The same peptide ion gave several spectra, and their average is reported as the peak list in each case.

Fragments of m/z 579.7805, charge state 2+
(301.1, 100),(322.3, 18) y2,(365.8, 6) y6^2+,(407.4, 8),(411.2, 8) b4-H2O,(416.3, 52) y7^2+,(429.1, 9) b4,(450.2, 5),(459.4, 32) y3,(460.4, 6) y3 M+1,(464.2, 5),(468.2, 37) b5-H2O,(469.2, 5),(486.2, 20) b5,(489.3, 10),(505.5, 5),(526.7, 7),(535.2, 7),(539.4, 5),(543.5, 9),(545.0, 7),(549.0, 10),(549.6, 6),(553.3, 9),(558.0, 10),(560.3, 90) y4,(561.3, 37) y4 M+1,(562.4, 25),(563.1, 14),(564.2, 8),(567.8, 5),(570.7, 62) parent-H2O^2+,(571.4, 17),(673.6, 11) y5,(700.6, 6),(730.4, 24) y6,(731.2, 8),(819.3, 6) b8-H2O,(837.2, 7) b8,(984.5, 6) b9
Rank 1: Q(pyro)TDTGITHFR - high
Modified residues: cyclisation to pyroglutamate on Q1; Chemical formula: C50H75N15O17; Calculated mass: 1157.5465 Da; Bonds covered: 7 of 9; Protein match: Pre-mRNA-splicing factor spp42 (spp42, O14187); Position in protein: 1369-1378; Species: Schizosaccharomyces pombe; Residues the ladder does not order: Q1-D3

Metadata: organism=Schizosaccharomyces pombe. MS2 fragmentation method: CID. MS2 resolution: low (0.5 m/z tolerance).